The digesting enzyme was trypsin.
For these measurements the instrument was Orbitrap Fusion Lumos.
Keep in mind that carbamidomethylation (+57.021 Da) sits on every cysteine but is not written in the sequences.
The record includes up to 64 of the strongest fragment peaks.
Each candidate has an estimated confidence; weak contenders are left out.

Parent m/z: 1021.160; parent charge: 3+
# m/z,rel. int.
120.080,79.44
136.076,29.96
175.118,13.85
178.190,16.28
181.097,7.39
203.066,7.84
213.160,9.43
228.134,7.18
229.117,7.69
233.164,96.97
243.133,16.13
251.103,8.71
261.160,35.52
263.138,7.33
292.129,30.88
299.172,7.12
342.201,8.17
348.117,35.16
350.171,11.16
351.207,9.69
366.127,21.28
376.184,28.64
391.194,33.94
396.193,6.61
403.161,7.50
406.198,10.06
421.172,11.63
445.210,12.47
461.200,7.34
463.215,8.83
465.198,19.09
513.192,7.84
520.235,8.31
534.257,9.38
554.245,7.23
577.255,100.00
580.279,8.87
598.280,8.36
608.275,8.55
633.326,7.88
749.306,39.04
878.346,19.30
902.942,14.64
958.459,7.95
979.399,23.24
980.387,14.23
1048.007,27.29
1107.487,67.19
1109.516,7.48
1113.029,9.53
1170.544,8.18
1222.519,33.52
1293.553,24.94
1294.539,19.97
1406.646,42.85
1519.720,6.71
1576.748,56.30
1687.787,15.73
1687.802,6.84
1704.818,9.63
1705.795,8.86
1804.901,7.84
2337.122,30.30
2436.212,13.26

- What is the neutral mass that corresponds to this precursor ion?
  3060.458 Da [(m/z − 1.00728) × 3].

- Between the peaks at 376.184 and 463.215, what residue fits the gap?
  Gap of 87.031 observed, consistent with residue mass 87.032 for serine (S).

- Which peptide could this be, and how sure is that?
  FIDSYVLEYQVQGLLADKTEGDGESER, near certain

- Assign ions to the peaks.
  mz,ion
577.255,y_5
233.164,a_2
120.080,immonium F
1107.487,y_10
1576.748,y_15
1406.646,y_13
749.306,y_7
261.160,b_2
348.117,internal-DSY-H2O
391.194,y_3
1222.519,y_11
292.129,internal-YQ
2337.122,y_21
136.076,immonium Y
376.184,b_3
1048.007,y_19 2+
1293.553,y_12
979.399,y_9
366.127,internal-DSY
878.346,y_8
465.198,internal-DSYV
243.133,internal-LE
1687.787,y_16-NH3
175.118,y_1
2436.212,y_22
445.210,b_4-H2O
421.172,internal-EYQ
350.171,internal-SYV
406.198,internal-LEY
1704.818,y_16
213.160,internal-VL
534.257,internal-LEYQ
463.215,b_4
251.103,internal-SY
608.275,b_5-H2O
520.235,y_4
342.201,internal-VLE
203.066,internal-DS
229.117,internal-ID
403.161,internal-EYQ-H2O
263.138,internal-YV
554.245,y_10 2+
228.134,internal-QV
299.172,internal-QGL
1519.720,y_14

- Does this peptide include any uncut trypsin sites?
  1 altogether: after K18.

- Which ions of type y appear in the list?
  y1, y3, y4, y5, y7, y8, y9, y10, y11, y12, y13, y14, y15, y16, y19, y21 and y22.

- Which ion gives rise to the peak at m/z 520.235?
  You are looking at y_4 at m/z 520.235, which corresponds to the last 4 residues (ESER), charge 1+.